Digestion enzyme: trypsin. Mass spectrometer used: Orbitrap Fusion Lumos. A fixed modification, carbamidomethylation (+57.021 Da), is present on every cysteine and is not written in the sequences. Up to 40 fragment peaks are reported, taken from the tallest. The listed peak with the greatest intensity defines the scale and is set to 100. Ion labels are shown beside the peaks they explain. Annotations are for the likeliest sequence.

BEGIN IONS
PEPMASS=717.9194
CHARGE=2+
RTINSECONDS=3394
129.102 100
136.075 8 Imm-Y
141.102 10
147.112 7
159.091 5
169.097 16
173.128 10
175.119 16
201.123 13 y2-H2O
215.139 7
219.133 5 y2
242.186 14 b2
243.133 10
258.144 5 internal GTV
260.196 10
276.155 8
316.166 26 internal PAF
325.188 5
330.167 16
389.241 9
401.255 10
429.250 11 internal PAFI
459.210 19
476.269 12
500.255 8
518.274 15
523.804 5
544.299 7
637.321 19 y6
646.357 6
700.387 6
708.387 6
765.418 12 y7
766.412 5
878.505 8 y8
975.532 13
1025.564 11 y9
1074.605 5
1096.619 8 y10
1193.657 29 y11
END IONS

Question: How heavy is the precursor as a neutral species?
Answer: 1433.824 Da, which is the difference m/z − 1.00728 multiplied by 2.

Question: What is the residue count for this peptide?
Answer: 13 residues in total.

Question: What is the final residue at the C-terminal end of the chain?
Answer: It is threonine (T).

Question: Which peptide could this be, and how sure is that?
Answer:
1. LKPAFIKPYGTVT 0.99

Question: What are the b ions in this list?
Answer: b2.